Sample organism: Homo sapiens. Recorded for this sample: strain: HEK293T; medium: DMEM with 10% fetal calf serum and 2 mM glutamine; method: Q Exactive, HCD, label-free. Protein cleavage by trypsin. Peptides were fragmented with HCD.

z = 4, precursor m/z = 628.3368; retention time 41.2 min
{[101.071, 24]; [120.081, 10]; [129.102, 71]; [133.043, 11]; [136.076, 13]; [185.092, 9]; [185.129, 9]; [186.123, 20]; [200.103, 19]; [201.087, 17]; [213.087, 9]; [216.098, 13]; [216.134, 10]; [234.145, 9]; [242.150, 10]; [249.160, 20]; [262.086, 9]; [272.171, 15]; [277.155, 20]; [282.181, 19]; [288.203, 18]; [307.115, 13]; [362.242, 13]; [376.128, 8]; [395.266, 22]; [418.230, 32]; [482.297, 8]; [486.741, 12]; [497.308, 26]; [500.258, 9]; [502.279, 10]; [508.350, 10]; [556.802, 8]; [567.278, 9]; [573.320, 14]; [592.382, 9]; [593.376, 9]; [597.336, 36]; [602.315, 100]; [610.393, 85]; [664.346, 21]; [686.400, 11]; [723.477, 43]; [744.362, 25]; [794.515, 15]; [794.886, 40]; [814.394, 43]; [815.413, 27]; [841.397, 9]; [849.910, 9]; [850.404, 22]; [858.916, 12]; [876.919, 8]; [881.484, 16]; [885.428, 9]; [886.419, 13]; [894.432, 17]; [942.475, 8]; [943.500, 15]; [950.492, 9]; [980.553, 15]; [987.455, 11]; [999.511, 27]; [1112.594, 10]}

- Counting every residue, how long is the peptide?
  24 residues long.

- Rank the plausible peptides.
  KSPLALLAQTC[+57.0215]SQIGKPDPSPSSK
Probability: 0.99

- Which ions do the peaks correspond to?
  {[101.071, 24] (imm. Q); [120.081, 10] (?); [129.102, 71] (y1-H2O); [133.043, 11] (imm. C(cam)); [136.076, 13] (?); [185.092, 9] (internal SP); [185.129, 9] (internal LA); [186.123, 20] (internal GK); [200.103, 19] (internal AQ); [201.087, 17] (?); [213.087, 9] (internal PD); [216.098, 13] (internal SQ); [216.134, 10] (b2); [234.145, 9] (y2); [242.150, 10] (internal QI); [249.160, 20] (b5++); [262.086, 9] (internal TC[+57.0215]); [272.171, 15] (?); [277.155, 20] (?); [282.181, 19] (internal PLA); [288.203, 18] (?); [307.115, 13] (?); [362.242, 13] (b7++); [376.128, 8] (internal C[+57.0215]SQ); [395.266, 22] (internal PLAL); [418.230, 32] (y4); [482.297, 8] (?); [486.741, 12] (?); [497.308, 26] (b5); [500.258, 9] (y10++); [502.279, 10] (?); [508.350, 10] (internal PLALL); [556.802, 8] (y11++); [567.278, 9] (?); [573.320, 14] (?); [592.382, 9] (b6-H2O); [593.376, 9] (?); [597.336, 36] (?); [602.315, 100] (y6); [610.393, 85] (b6); [664.346, 21] (y13++); [686.400, 11] (?); [723.477, 43] (b7); [744.362, 25] (y14++); [794.515, 15] (b8); [794.886, 40] (y15++); [814.394, 43] (y8); [815.413, 27] (?); [841.397, 9] (?); [849.910, 9] (y16-H2O++); [850.404, 22] (y16-NH3++); [858.916, 12] (y16++); [876.919, 8] (?); [881.484, 16] (?); [885.428, 9] (y17-H2O++); [886.419, 13] (?); [894.432, 17] (y17++); [942.475, 8] (?); [943.500, 15] (?); [950.492, 9] (?); [980.553, 15] (?); [987.455, 11] (?); [999.511, 27] (y10); [1112.594, 10] (y11)}